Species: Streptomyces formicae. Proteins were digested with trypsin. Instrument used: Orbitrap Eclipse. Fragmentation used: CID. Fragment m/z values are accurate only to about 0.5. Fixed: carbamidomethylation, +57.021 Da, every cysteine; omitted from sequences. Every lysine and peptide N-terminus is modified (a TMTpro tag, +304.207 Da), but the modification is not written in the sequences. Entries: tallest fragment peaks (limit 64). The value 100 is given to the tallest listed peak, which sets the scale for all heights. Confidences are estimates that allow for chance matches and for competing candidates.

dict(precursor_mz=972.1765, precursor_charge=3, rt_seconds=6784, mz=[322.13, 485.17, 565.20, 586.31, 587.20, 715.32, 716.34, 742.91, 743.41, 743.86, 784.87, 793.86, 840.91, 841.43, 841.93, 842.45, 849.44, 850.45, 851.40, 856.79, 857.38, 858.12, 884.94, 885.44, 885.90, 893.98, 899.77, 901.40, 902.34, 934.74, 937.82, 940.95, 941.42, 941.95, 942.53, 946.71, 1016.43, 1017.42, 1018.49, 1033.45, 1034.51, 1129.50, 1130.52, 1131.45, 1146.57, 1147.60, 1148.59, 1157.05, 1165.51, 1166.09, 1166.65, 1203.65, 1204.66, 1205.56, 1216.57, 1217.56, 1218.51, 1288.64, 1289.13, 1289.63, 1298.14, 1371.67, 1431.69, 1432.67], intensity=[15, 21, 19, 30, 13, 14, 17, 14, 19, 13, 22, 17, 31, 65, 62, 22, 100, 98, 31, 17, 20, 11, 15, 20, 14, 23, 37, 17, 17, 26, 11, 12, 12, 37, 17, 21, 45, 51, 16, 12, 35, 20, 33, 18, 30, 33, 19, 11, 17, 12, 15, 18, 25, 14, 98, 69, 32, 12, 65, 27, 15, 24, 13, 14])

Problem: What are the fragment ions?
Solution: y2 +FR 322.13; y3 +Y 485.17; y4 +T 586.31; y5 +E 715.32; y6 +W 901.40; y7 +D 1016.43; y8 +L 1129.50; y9 +S 1216.57; y14++ 856.79; y15++ +G 885.44; y16++ +L 941.95; b6 849.44; b9 +PSL 1146.57; b10 +G 1203.65; b16++ 893.98; b15-H2O++ 840.91; b8 or y18++ 1033.45; y4 isotope 587.20; y9 isotope 1217.56

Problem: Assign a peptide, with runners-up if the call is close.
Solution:
1. ATVDSAPSLGPLATLSLDWETYFR | 0.99

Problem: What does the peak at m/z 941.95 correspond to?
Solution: The m/z 941.95 peak is y16++, meaning the last 16 residues (LGPLATLSLDWETYFR), charge 2+.